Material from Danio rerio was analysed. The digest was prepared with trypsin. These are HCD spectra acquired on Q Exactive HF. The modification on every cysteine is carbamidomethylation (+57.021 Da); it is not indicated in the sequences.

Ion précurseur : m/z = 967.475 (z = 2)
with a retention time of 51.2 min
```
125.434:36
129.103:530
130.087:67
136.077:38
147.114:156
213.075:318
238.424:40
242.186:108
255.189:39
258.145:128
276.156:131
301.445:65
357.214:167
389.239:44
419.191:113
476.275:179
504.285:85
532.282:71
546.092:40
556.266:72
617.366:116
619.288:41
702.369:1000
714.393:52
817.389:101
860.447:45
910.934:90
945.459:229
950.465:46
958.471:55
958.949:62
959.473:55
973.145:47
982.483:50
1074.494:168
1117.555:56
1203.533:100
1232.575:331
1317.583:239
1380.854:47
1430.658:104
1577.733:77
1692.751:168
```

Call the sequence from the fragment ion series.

The neutral mass is 1932.935 Da for the 2+ precursor at m/z 967.475.

Beginning at water plus a proton (19.018), read the y ions from the C-terminus:
y1 147.114: +128.096 = K
y2 276.156: +129.042 = E
y3 389.239: +113.083 = L/I
y4 476.275: +87.036 = S
y6 702.369: +226.094 = tentatively E + P, order unknown
y7 817.389: +115.020 = D
y(n) 945.459: +128.070 = tentatively Q, or A + G, order unknown
y(n) 1074.494: +129.035 = E
y(n) 1203.533: +129.039 = E
y(n) 1317.583: +114.050 = N
y(n) 1430.658: +113.075 = L/I
y(n) 1577.733: +147.075 = F
y(n) 1692.751: +115.018 = D
Intact peptide (MH+) less the final y ion: 241.19 = tentatively K + L/I, order unknown

b ladder, starting at 1.007 for a proton, read from the N-terminus:
b2 242.186: +241.179 = tentatively K + L/I, order unknown
b3 357.214: +115.028 = D
b4 504.285: +147.071 = F
b5 617.366: +113.081 = L/I
b7 860.447: +243.081 = tentatively D + Q, or E + N, or G + W, order unknown
b(n) 1117.555: +257.108 = tentatively A + W, or E + Q, order unknown
b(n) 1232.575: +115.020 = D

Sequence with mass gaps: {241.179}DFLNEE{128.070}D{226.094}SLEK. I and L are not distinguished.

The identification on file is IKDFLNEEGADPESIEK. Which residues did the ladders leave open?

Gap 241.179 -> IK (241.179)
Gap 128.070 -> GA (128.059)
Gap 226.094 -> PE (226.095)
Whole peptide: calculated 1932.932 Da, measured 1932.935.

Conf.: 99%
Fragment annotation:
- 702.369: y6+
- 129.103: y1-H2O+
- 1232.575: b11+
- 1317.583: y12+
- 945.459: y9+
- 476.275: y4+
- 1692.751: y15+
- 1074.494: y10+
- 357.214: b3+
- 147.114: y1+
- 276.156: y2+
- 258.145: y2-H2O+
- 617.366: b5+
- 242.186: b2+
- 1430.658: y13+
- 817.389: y7+
- 1203.533: y11+
- 910.934: y16++
- 504.285: b4+
- 1577.733: y14+
- 130.087: y1-NH3+
- 958.949: p-NH3++
- 1117.555: b10+
- 958.471: p-H2O++
- 714.393: b6-NH3+
- 860.447: b7+
- 389.239: y3+